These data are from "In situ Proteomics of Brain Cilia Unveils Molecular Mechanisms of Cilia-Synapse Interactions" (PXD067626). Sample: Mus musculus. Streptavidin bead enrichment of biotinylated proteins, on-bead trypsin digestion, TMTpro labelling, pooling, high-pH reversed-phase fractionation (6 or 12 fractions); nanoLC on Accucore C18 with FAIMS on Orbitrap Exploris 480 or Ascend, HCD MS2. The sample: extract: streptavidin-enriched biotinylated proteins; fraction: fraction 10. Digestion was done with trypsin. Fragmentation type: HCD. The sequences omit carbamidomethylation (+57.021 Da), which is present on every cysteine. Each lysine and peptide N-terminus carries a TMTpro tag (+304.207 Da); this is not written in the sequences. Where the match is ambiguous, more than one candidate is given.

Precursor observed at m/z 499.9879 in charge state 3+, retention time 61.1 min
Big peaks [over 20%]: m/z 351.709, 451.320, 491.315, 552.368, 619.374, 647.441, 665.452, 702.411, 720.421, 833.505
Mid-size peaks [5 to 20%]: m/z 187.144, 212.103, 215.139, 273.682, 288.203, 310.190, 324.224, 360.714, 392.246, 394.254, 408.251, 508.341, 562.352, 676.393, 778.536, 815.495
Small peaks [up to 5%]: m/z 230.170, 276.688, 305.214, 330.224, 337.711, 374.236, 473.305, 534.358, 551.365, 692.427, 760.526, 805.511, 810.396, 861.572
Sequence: SVQTLLTK
Certainty: confident
Other possibilities: n/a
Precursor error: -0.3 ppm
Cleavages seen: 7 of 7
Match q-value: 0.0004
Source protein: Spectrin alpha chain, non-erythrocytic 1 (Sptan1, P16546)
Taxon: Mus musculus
Precursor neutral mass: 1496.942 Da
Peptide ends: one end was not made by the enzyme
Ions assigned:
internal-TL-CO	187.144
internal-TL	215.139
y2^2	276.688
tag ion	305.214
y3-H2O^2	324.224
b1	392.246
y1	451.320
b2-H2O	473.305
b2	491.315
y2-H2O	534.358
y2	552.368
b3	619.374
y3-H2O	647.441
y3	665.452
a4	692.427
b4-H2O	702.411
b4	720.421
y4-H2O	760.526
y4	778.536
a5	805.511
b5-H2O	815.495
b5	833.505
y5-H2O	861.572